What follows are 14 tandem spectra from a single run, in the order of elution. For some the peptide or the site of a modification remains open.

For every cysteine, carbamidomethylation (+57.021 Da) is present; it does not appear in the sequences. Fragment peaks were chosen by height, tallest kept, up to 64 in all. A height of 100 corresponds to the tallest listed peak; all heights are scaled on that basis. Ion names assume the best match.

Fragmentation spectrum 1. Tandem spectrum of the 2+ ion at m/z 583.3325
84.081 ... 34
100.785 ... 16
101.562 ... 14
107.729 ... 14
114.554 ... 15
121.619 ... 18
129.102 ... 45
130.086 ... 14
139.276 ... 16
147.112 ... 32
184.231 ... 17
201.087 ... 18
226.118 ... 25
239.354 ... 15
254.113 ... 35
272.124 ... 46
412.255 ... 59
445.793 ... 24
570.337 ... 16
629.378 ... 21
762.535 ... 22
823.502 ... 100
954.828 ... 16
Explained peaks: 84.081 immonium K-NH3 | 129.102 y1-H2O | 130.086 y1-NH3 | 147.112 y1 | 201.087 b2 | 254.113 b3-H2O | 272.124 b3 | 412.255 y7²⁺ | 823.502 y7
Peptide: EAAAPPKPEKK
ID confidence: 0.90
Modified residues: none

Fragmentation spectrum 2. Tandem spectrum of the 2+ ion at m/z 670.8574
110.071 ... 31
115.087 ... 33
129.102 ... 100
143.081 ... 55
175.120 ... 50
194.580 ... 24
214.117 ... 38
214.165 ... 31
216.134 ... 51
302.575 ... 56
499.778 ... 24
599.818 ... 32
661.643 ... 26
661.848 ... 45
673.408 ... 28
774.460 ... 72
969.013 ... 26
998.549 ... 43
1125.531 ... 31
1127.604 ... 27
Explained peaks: 110.071 immonium H | 115.087 a2 | 143.081 b2 | 175.120 y1 | 214.117 b3 | 499.778 y8²⁺ | 599.818 y10²⁺ | 661.848 parent-H2O²⁺ | 673.408 y5 | 774.460 y6 | 998.549 y8
Peptide: AAAESHTWALKR
ID confidence: 0.99
Modified residues: none

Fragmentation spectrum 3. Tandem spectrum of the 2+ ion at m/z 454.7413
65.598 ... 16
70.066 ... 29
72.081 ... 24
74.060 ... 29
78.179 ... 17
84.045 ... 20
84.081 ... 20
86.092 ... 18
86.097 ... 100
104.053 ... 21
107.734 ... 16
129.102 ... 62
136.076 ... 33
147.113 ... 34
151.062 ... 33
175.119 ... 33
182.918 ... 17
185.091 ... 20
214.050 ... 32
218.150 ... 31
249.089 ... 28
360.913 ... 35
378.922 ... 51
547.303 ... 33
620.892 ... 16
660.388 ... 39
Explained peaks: 74.060 a1 | 84.045 immonium E-H2O | 84.081 immonium K-NH3 | 86.097 immonium L/I | 104.053 immonium M | 129.102 y1-H2O | 147.113 y1 | 185.091 b2-CH4SO | 218.150 y2 | 249.089 b2 | 547.303 y5 | 660.388 y6
Peptide: TM[+15.9949]IESLAK
ID confidence: 0.98
Modified residues: oxidation on M2

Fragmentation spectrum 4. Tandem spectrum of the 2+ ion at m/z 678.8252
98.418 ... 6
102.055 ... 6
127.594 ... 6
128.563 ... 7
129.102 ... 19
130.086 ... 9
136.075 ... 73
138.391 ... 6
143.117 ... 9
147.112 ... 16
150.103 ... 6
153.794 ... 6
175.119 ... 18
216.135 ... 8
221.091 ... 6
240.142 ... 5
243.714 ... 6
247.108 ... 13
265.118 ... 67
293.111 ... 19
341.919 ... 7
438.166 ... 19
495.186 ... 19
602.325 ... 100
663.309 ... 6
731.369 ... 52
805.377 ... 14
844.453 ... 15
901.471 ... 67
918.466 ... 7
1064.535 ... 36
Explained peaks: 102.055 a1 | 136.075 immonium Y | 175.119 y1 | 221.091 int. YG | 265.118 a2 | 293.111 b2 | 438.166 b3-H2O | 495.186 b4-H2O | 602.325 y5 | 731.369 y6 | 844.453 y7 | 901.471 y8 | 1064.535 y9
Peptide: EYYGIEPQTTR
ID confidence: 0.99
Modified residues: none

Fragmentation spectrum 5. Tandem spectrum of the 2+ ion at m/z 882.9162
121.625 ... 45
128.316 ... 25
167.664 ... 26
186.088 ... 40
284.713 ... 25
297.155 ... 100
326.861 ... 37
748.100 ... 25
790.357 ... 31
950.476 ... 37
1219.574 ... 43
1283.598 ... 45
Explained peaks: 186.088 b2 | 297.155 int. PAQ | 950.476 y9 | 1283.598 y12
Peptide: ANPAQADM[+15.9949]FGNTDAVVK
ID confidence: 0.60

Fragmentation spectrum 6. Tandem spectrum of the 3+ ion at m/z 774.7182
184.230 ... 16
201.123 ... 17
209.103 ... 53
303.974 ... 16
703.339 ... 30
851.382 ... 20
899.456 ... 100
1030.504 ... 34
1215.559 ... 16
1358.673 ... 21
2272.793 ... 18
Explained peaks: 209.103 b2 | 703.339 y6 | 851.382 b8 | 899.456 y8 | 1030.504 y9 | 1358.673 y12
Peptide: AHVDEEVAIAEKMPVPENTSR
ID confidence: 0.90
Modified residues: none

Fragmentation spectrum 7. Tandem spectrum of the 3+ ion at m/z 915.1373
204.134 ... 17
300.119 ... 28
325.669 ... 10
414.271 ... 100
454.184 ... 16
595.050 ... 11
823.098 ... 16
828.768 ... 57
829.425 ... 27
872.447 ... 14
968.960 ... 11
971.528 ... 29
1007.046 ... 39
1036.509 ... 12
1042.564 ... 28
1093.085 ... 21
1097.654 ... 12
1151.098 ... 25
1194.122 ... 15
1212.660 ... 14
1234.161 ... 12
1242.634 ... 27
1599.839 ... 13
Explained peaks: 204.134 y2 | 300.119 int. PSD | 414.271 y4 | 828.768 y27³⁺ | 872.447 y28³⁺ | 971.528 y21²⁺ | 1007.046 y22²⁺ | 1042.564 y23²⁺ | 1093.085 y24²⁺ | 1097.654 y11 | 1194.122 y26²⁺ | 1234.161 y27-NH3²⁺ | 1242.634 y27²⁺
Peptide: GAMPSDTAAGSSSAAGLVDKGKEAAVPLGK
ID confidence: 0.90
Modified residues: none

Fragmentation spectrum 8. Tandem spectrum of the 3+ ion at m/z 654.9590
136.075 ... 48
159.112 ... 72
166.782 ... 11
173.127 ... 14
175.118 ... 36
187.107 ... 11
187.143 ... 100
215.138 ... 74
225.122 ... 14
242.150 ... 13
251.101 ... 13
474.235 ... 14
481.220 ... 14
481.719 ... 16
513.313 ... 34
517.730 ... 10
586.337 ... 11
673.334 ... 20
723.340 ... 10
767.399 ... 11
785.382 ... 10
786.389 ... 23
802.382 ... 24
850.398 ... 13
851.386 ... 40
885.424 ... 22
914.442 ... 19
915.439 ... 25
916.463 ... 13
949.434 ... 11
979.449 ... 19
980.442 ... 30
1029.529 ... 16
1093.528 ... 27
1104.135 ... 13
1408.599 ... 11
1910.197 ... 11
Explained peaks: 136.075 immonium Y | 159.112 a2 | 175.118 y1 | 187.107 b2 | 513.313 y4 | 673.334 y5 | 802.382 y6 | 885.424 y7-CH4SO | 949.434 y7
Peptide: SVYSSTM[+15.9949]ELM[+15.9949]ECPQIR
ID confidence: 0.90
Modified residues: oxidation on M7 and oxidation on M10

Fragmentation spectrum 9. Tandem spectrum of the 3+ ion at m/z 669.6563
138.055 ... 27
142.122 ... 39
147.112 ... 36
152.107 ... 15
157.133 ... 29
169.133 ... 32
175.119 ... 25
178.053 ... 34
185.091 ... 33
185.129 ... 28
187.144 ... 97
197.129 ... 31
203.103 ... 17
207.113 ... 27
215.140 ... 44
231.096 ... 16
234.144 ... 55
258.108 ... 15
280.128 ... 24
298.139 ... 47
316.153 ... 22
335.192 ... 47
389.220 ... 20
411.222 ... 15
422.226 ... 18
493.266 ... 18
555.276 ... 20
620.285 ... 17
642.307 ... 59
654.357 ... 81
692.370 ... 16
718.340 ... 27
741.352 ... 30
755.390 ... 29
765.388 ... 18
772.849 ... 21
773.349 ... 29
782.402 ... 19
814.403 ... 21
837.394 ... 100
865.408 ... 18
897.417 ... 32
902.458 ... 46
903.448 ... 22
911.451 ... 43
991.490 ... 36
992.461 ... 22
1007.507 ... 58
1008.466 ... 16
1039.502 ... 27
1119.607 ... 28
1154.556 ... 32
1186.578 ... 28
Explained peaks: 147.112 y1 | 185.091 int. TT-H2O | 187.144 a2 | 197.129 b2-H2O | 203.103 int. TT | 215.140 b2 | 231.096 int. TE | 234.144 y2 | 258.108 int. EQ | 335.192 y3 | 555.276 y5 | 642.307 y6 | 755.390 y7 | 773.349 y13-NH3²⁺ | 902.458 y8 | 1186.578 y10
Peptide: LTTEQTM[+15.9949]FHFISGYTSK
ID confidence: 0.99
Modified residues: oxidation on M7

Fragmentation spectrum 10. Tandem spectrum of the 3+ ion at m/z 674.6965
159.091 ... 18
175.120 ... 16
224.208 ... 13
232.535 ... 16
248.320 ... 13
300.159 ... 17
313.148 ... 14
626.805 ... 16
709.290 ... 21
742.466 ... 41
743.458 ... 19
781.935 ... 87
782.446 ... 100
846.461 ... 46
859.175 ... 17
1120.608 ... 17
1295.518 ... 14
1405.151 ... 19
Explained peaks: 159.091 immonium W | 175.120 y1 | 313.148 b3-H2O | 742.466 y6 | 781.935 y12²⁺ | 846.461 y13²⁺
Peptide: DSKEPFRPHWPMIILR
ID confidence: 0.90
Modified residues: none

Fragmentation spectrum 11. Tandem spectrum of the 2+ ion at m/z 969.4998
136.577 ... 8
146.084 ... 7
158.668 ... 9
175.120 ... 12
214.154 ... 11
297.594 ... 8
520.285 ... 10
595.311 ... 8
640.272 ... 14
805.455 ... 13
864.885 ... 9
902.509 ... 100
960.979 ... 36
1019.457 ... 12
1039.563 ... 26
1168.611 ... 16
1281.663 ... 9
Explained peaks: 175.120 y1 | 214.154 a2 | 520.285 y9²⁺ | 595.311 y5 | 640.272 b5-NH3 | 805.455 y7 | 902.509 y8 | 960.979 parent-NH3²⁺ | 1019.457 b8-NH3 | 1039.563 y9 | 1168.611 y10
Peptide: QLWNDLEHPPISYLGR
ID confidence: 0.90
Modified residues: none

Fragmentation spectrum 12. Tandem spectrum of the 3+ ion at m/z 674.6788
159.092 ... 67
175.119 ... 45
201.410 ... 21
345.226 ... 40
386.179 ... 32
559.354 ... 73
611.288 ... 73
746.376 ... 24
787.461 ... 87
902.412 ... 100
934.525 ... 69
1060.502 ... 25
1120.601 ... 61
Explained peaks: 159.092 immonium W | 175.119 y1 | 345.226 y3 | 386.179 b3 | 559.354 y5 | 611.288 b5 | 787.461 y7 | 902.412 b7 | 934.525 y8 | 1120.601 y9
Peptide: DRNPQYQWFLDTLGLR
ID confidence: 0.99
Modified residues: none

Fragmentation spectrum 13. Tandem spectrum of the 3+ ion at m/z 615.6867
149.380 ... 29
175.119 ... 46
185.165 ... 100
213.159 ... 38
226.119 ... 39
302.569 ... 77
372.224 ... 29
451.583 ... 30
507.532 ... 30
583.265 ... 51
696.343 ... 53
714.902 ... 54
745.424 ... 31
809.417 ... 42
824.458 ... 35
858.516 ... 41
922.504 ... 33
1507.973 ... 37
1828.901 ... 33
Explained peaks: 175.119 y1 | 185.165 a2 | 213.159 b2 | 583.265 y4 | 696.343 y5 | 714.902 y13²⁺ | 824.458 b9 | 858.516 y7-CH4SO | 922.504 y7
Peptide: VLGFPPGVGVLLLM[+15.9949]FNR
ID confidence: 0.90
Modified residues: oxidation on M14

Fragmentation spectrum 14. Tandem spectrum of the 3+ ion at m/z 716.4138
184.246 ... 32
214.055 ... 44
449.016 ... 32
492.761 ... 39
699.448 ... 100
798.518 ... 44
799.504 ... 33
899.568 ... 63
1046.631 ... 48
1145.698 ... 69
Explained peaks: 492.761 b9-H2O²⁺ | 699.448 y7 | 798.518 y8 | 899.568 y9 | 1046.631 y10 | 1145.698 y11
Peptide: M[+15.9949]KADLLNTVVFTVGLLAGLR
ID confidence: 0.90
Modified residues: oxidation on M1

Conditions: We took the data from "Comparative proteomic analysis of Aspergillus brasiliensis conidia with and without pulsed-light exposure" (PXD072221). Biological source: Aspergillus brasiliensis CBS 101740. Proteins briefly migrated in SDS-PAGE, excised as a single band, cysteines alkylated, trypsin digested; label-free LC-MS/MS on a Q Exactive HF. Protease for the digest: trypsin. The instrument was Q Exactive HF.